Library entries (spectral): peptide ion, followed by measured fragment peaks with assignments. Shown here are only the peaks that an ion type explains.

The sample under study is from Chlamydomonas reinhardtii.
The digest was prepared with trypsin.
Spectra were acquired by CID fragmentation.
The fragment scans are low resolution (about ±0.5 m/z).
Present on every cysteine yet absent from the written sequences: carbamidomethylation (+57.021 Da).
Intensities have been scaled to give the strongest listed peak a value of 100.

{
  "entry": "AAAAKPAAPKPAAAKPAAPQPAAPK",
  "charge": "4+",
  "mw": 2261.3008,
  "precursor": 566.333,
  "productMz": [693.58, 708.33, 462.84, 652.37, 658.59, 519.22, 474.27, 673.97, 947.51, 617.47, 483.34, 709.32, 354.81, 684.01, 779.30, 778.10, 877.51, 948.48, 226.16, 495.40, 439.30, 510.37, 609.49, 653.36],
  "intensity": [100, 58, 49, 36, 36, 31, 30, 25, 24, 23, 18, 17, 17, 17, 16, 16, 16, 12, 12, 11, 11, 11, 11, 11],
  "ann": ["y15++", "y7", "y15+++", "b8", "b15++", "b18+++", "y10++", "b23+++", "y10", "y20+++", "y5", "y7 M+1", "y7++", "y22+++", "y8", "b18++", "b10", "y10 M+1", "y2-H2O", "b17+++", "b10++ or b15+++", "b6", "y13++", "b8 M+1"]
}
Chance of being right: 0.99